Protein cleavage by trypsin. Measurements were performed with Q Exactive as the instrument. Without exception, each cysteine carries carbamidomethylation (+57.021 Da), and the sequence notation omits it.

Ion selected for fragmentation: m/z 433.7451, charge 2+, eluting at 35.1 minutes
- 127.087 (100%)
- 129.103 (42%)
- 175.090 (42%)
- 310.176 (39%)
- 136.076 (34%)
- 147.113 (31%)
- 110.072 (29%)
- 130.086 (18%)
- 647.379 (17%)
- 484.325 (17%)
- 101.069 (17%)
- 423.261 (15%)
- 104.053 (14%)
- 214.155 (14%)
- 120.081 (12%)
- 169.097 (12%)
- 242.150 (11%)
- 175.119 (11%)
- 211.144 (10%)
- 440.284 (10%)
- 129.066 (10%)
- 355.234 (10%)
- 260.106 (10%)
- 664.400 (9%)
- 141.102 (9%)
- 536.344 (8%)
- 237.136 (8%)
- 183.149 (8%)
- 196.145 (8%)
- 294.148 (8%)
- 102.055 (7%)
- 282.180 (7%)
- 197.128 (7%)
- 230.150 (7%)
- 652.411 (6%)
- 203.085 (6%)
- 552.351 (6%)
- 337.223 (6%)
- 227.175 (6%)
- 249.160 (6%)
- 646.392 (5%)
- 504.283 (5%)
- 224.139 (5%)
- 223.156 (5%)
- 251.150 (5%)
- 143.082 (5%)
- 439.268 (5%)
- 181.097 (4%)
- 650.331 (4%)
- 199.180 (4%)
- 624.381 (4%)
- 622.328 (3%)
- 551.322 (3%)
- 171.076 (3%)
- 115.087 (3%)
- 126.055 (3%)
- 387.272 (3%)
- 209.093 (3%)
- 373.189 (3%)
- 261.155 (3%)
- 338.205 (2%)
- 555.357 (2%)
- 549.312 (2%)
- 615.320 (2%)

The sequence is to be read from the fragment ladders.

The precursor, m/z 433.7451 with charge state 2+, has neutral mass 865.476 Da.

y series, read from the C-terminus, starting from water plus a proton (19.018):
y1 147.113: +128.095 = K
y2 310.176: +163.063 = Y
y3 423.261: +113.085 = L/I
y4 536.344: +113.083 = L/I
y5 664.400: +128.056 = Q
End of the y ladder to MH+: 202.08 = a gap (could be A + M, or T + T, in either order)

That gives [202.08]QLLYK; these steps do not settle the rest. Any L could be I.

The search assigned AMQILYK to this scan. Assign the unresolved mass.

202.08 = AM (calculated 202.078)
Its calculated mass is 865.473 Da, and the precursor gives 865.476.

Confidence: 99%
Fragment annotation: immonium Q (101.07), immonium M (104.05), y1-18 (129.10), y1-17 (130.09), immonium Y (136.08), y1 (147.11), a2 (175.09), b2 (203.09), y2 (310.18), internal QIL (355.23), internal MQI (373.19), y3 (423.26), y4 (536.34), y5-17 (647.38), y5 (664.40)